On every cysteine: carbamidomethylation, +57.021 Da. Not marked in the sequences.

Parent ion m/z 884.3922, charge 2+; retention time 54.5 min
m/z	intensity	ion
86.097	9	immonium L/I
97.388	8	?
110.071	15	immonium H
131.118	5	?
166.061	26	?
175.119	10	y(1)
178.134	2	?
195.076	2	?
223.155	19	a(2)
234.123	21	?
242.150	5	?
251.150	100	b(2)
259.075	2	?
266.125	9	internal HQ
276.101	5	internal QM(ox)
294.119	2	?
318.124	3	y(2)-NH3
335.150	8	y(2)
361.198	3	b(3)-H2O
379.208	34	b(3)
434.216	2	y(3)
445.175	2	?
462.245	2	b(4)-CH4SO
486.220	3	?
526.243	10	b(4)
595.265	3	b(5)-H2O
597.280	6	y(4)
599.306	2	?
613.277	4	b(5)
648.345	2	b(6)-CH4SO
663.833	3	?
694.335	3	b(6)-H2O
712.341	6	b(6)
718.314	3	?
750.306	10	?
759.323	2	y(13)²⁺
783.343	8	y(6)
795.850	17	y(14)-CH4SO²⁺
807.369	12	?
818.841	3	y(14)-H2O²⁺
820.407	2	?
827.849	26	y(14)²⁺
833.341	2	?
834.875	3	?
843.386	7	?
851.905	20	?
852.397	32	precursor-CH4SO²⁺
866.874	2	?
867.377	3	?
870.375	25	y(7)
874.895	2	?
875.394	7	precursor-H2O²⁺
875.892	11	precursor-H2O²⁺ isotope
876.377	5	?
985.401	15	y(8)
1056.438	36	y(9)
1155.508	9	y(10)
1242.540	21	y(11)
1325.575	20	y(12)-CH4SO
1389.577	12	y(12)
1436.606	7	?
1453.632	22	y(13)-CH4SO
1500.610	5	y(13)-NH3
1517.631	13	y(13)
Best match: LHQM(ox)SVADSGEYVCR
Assignment confidence: high
Other candidates: n/a
Modified residues: oxidation on M4 | Chemical formula: C72H114N22O26S2 | Calculated mass: 1766.7716 Da | Cleavages seen: 13 of 14 | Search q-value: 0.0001 | Source protein: Basement membrane-specific heparan sulfate proteoglycan core protein (HSPG2, P98160) | Location: 2683-2697 | Neutral mass: 1766.770 Da | Order not fixed by the main ion series: G10-E11

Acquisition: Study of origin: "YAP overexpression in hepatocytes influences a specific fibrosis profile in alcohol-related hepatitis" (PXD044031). Sample from Homo sapiens. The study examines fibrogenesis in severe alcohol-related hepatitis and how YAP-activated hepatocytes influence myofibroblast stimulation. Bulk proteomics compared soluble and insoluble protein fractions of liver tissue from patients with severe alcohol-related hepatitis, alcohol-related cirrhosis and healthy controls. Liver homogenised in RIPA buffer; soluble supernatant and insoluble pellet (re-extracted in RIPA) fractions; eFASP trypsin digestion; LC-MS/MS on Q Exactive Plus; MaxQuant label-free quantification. Experimental condition: material: liver tissue; extract: insoluble fraction (RIPA pellet re-extraction). For digestion, trypsin was used. Spectra were recorded on Q Exactive Plus using HCD fragmentation.